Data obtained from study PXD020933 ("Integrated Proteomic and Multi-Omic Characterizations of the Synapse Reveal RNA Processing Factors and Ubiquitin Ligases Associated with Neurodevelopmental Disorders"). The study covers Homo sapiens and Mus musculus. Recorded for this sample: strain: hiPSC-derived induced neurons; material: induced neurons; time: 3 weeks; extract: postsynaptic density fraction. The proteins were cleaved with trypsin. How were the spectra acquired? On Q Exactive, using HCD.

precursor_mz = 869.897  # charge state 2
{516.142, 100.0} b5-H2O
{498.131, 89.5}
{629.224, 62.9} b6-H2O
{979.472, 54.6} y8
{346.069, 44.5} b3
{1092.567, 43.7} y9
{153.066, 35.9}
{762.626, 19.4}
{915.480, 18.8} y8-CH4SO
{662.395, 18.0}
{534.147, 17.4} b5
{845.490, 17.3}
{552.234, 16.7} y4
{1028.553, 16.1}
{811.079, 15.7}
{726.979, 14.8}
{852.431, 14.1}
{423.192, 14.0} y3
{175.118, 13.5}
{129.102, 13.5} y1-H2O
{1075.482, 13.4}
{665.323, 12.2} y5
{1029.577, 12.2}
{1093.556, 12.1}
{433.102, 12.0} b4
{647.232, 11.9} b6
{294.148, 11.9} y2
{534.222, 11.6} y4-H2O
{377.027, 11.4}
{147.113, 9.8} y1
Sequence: C(+39.99)SDSTLLSNLLEEM(+15.99)K
Confidence in the match: favoured
Close rivals: -
Precursor neutral mass: 1737.779 Da